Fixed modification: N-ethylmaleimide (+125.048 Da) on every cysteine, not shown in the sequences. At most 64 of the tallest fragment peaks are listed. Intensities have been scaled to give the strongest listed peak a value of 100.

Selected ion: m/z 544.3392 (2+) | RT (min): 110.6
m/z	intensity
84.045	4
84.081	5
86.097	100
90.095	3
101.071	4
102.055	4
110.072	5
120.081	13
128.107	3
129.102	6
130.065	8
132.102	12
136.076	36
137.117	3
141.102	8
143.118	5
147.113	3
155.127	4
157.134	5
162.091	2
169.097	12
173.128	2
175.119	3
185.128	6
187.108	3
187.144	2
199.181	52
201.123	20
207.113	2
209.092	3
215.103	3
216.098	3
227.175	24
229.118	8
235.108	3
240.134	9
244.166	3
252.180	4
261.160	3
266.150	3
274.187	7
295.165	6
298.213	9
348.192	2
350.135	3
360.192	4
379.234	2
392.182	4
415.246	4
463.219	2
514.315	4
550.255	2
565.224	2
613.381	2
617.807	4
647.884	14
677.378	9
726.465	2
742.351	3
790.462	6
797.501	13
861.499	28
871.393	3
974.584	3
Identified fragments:
ion	m/z
y1+	155.127
y3+	415.246
y4+	514.315
y5+	677.378
y6+	790.462
y7+	861.499
y8+	974.584
b2+	227.175
b3+	298.213
y1-H2O+	137.117
y5-CH4SO+	613.381
y6-CH4SO+	726.465
y7-CH4SO+	797.501
a2+	199.181
IA-CO internal	157.134
IA internal	185.128
ALY internal	348.192
Imm-L/I	86.097
Imm-Y	136.076
Leading candidate: IIALYVM[+15.9949]IK[+8.0142]
Probability: 99%
Not ruled out: -
Modifications: oxidation on M7 and a heavy SILAC label on K9; Monoisotopic mass: 1086.6602 Da; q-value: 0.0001; Protein match: Protein ROP (Rop, Q07327); Taxon: Drosophila melanogaster; Neutral mass: 1086.664 Da; Stretches of unproven order: M7-I8

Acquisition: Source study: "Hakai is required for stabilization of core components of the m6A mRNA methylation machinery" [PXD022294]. Taxon: Drosophila melanogaster. Experimental condition: strain: S2R+; material: cells; silac mix: Hakai knockdown (heavy) vs lacZ control knockdown (light), forward. Proteins were cut into peptides with trypsin. Mass spectrometer: Q Exactive Plus. Fragmentation method: HCD.